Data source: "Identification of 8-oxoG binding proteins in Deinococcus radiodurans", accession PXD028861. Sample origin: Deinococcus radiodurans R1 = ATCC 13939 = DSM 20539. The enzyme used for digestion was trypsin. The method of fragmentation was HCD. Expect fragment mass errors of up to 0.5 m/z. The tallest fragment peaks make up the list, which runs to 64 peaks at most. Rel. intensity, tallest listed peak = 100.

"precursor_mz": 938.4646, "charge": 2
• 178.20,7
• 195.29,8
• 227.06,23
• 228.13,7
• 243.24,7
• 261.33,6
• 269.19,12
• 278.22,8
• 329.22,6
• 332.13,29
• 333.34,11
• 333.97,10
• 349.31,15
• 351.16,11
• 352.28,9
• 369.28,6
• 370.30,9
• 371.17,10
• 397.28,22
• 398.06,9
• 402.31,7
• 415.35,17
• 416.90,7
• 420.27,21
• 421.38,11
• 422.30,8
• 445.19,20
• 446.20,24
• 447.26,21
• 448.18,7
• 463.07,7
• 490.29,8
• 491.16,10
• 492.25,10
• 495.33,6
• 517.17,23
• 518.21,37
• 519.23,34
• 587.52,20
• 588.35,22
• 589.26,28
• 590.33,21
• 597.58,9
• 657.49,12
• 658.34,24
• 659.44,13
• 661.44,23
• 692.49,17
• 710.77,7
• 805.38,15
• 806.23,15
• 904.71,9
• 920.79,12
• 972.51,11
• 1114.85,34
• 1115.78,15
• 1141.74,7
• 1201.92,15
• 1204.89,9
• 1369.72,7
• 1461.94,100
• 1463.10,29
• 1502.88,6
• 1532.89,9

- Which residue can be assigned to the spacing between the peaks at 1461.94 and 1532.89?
  The interval measures 70.95 and matches alanine (A), residue mass 71.04.

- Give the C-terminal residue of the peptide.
  Arginine, written R.

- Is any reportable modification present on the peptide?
  No, none.

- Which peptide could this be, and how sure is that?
  GGQTAPYSPLVISDNGGSR
Confidence: 0.99
Also possible: none

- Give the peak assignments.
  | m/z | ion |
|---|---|
| 1461.94 | y14 |
| 1114.85 | y11 |
| 1463.10 | y14 M+1 |
| 658.34 | b7-NH3 |
| 588.35 | y6-NH3 |
| 397.28 | b5-H2O |
| 587.52 | y6-H2O |
| 415.35 | b5 |
| 692.49 | y7 |
| 1201.92 | y12 |
| 805.38 | y8 |
| 1115.78 | y11 M+1 |
| 659.44 | b7-NH3 M+1 |
| 657.49 | b7-H2O |
| 972.51 | b10 |
| 904.71 | y9 |
| 1532.89 | y15 |
| 490.29 | y5 |
| 243.24 | b3 |
| 1369.72 | b14-NH3 |
| 495.33 | b6-NH3 |

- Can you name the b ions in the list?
  b3, b5 and b10.